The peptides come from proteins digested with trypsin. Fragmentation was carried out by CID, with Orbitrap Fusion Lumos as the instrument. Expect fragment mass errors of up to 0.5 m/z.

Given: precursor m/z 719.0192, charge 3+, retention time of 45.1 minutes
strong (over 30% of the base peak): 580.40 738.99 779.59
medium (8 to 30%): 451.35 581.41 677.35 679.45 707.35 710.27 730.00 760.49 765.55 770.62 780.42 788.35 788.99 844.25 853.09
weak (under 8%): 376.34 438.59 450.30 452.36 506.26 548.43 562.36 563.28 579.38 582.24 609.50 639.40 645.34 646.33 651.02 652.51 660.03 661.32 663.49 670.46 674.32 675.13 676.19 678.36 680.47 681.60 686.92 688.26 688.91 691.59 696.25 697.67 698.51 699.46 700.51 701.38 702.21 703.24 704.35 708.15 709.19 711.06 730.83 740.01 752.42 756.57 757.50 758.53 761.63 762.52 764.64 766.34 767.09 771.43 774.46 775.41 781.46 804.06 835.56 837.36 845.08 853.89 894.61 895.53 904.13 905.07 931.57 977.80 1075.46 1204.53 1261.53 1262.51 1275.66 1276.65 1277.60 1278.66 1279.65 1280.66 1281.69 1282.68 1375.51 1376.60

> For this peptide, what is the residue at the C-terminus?
Lysine (K)

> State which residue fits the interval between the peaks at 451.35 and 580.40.
Taking the difference yields 129.05, in agreement with glutamate (E), residue mass 129.04.

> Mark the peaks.
y1 +K[TMTpro] (451.35), y2 +E (580.40), y3 +V (679.45), y8++ (609.50), y9++ +T (660.03), y13++ (904.13), b4 (450.30), b12++ (688.26), b13++ +T (738.99), b14++ +V (788.35), b15++ +E (853.09), y2-H2O (562.36), b13-H2O++ (730.00), b14-H2O++ (779.59), a6 (710.27), y1 M+1 (452.36), y2-H2O M+1 (563.28), y2 M+1 (581.41), y3 M+1 (680.47)

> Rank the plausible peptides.
NSFTC[Carbamidomethyl]QVTHEGNTVEK[TMTpro] 99%

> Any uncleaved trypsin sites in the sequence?
The peptide contains none.

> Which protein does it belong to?
Ig lambda-2 chain C region (P20767), residues 81 to 96; the same sequence is also encoded elsewhere (other genes: 1).

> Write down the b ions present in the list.
b4, b12, b13, b14 and b15.

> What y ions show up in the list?
y1, y2, y3, y8, y9 and y13.